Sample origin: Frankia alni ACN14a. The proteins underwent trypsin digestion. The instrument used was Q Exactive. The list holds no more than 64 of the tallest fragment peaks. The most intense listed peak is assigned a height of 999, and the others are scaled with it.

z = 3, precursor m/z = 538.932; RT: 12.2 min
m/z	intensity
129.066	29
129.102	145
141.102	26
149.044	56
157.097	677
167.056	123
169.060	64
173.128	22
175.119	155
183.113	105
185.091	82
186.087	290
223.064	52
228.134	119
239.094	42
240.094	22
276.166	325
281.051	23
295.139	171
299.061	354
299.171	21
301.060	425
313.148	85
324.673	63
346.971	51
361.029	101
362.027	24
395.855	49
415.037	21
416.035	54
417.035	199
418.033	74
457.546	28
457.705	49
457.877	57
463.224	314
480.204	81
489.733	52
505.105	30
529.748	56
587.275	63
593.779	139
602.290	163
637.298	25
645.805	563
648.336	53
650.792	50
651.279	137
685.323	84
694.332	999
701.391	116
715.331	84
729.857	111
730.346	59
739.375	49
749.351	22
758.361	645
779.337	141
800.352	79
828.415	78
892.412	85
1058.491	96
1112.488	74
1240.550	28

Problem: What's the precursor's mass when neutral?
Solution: Mass (neutral) 1613.774 Da, computed as (m/z − 1.00728) × 3.

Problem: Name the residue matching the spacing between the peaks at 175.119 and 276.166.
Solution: The difference is 101.047, which corresponds to threonine (T), residue mass 101.048.

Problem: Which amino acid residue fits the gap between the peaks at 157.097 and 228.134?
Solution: Gap of 71.037 observed, consistent with residue mass 71.037 for alanine (A).

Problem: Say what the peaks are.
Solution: 129.066 internal-GA; 129.102 a2; 157.097 b2; 175.119 y1; 185.091 internal-PS; 228.134 b3; 276.166 y2; 295.139 internal-PSQ-H2O; 313.148 internal-PSQ; 324.673 y5^2; 463.224 y13^3; 489.733 y9^2; 529.748 y10-NH3^2; 593.779 y11-NH3^2; 602.290 y11^2; 637.298 y12-NH3^2; 645.805 y12^2; 648.336 y5; 685.323 y13-H2O^2; 694.332 y13^2; 729.857 y14^2; 749.351 y15-H2O^2; 758.361 y15^2; 1058.491 y10-NH3

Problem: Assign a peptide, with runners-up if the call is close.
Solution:
1. VGAPSQPGASDRSETR (prob. 0.99)